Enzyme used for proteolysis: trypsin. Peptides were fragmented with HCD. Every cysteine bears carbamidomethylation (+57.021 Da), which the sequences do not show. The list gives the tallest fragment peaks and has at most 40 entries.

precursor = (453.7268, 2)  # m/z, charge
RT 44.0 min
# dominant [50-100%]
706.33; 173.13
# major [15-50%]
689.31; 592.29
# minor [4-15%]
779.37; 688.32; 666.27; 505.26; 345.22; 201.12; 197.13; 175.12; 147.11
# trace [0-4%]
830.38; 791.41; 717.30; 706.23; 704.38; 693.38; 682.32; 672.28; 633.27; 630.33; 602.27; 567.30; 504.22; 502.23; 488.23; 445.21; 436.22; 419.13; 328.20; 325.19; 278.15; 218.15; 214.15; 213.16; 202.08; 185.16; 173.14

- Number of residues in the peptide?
  Residue count: 8.

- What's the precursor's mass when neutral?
  The expression (m/z − 1.00728) × 2 evaluates to 905.439 Da.

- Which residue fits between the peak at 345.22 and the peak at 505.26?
  The spacing of 160.04 matches cysteine (C) with carbamidomethylation, whose residue mass is 160.03.

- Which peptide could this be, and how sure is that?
  SINSCGIR
Estimated confidence: high, 99%

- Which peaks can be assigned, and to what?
  a2 (173.13) | y1 (175.12) | b2 (201.12) | int NS (202.08) | y3-NH3 (328.20) | y3 (345.22) | int NSCG (419.13) | precursor-NH3 2+ (445.21) | y4-NH3 (488.23) | y4 (505.26) | y5 (592.29) | y6-H2O (688.32) | y6-NH3 (689.31) | y6 (706.33)

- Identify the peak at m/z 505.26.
  The m/z 505.26 peak is y4, meaning the last 4 residues (CGIR), charge 1+.